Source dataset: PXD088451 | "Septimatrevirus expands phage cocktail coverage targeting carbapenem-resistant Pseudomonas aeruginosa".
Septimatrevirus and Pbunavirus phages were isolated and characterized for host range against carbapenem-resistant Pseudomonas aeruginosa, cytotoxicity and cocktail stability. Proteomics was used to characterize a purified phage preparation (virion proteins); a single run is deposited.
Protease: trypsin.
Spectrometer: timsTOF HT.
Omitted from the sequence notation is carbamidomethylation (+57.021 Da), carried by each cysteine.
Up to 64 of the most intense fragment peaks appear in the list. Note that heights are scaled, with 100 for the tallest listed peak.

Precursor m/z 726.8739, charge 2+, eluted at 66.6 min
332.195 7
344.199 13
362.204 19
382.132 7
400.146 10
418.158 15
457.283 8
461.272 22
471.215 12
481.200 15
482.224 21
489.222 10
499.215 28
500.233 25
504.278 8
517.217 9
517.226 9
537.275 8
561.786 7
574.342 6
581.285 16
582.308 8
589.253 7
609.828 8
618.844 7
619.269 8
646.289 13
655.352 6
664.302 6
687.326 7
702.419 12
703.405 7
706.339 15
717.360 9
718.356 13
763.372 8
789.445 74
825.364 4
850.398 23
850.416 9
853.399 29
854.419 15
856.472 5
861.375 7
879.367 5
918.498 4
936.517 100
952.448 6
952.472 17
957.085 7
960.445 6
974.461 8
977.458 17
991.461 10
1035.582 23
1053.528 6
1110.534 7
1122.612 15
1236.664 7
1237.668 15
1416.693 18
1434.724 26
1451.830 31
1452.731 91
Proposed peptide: TDGGSVFSQLVQSK
Chance of being right: 0.99
Elemental formula: C62H101N17O23
Error: +5.2 ppm
Share of listed intensity explained: 51%
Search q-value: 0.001
Protein match: Capsid and scaffold protein (A0A6M4B771)
Residues: 331-344
Precursor neutral mass: 1451.733 Da
Assigned peaks:
| m/z | ion |
|---|---|
| 936.517 | y8 |
| 1452.731 | p |
| 789.445 | y7 |
| 499.215 | b6-H2O |
| 1035.582 | y9 |
| 461.272 | y4 |
| 362.204 | y3 |
| 418.158 | b5 |
| 1122.612 | y10 |
| 646.289 | b7-H2O |
| 718.356 | p-NH3 2+ |
| 344.199 | y3-H2O |
| 702.419 | y6 |
| 400.146 | b5-H2O |
| 517.226 | b6 |
| 974.461 | b10-H2O |
| 609.828 | y12-H2O 2+ |
| 861.375 | b9-H2O |
| 1236.664 | y12 |
| 618.844 | y12 2+ |
| 664.302 | b7 |
| 918.498 | y8-H2O |